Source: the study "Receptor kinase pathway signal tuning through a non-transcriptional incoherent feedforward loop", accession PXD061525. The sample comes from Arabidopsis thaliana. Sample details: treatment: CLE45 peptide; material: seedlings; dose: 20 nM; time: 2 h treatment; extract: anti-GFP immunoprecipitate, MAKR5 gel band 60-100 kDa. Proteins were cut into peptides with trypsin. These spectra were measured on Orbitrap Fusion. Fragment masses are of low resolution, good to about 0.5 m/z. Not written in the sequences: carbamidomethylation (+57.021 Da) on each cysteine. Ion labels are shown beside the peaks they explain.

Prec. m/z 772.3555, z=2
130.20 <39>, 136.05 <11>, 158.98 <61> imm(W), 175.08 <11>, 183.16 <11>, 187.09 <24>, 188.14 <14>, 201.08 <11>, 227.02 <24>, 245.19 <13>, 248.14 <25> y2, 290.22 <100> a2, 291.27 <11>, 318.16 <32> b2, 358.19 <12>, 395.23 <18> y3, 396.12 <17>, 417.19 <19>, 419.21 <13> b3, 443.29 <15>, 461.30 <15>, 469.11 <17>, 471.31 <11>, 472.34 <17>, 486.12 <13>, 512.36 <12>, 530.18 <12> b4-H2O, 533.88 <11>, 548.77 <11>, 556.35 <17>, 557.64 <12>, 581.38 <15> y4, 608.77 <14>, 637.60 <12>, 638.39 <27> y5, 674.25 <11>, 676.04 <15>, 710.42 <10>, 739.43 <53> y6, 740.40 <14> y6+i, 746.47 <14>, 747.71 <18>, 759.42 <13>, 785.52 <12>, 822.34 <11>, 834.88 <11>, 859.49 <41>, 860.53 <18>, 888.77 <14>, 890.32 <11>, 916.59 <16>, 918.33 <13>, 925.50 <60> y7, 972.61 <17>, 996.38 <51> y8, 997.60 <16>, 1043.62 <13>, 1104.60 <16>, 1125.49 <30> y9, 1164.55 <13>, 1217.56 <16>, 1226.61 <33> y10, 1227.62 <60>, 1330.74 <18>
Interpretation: MWTEAWTGWFTK - 99%
Formula: C75H98N16O18S; Cleavages seen: 9 of 11; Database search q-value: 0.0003; Observed mass: 1542.696 Da; Order not shown by the fragments: M1-W2, T11-K12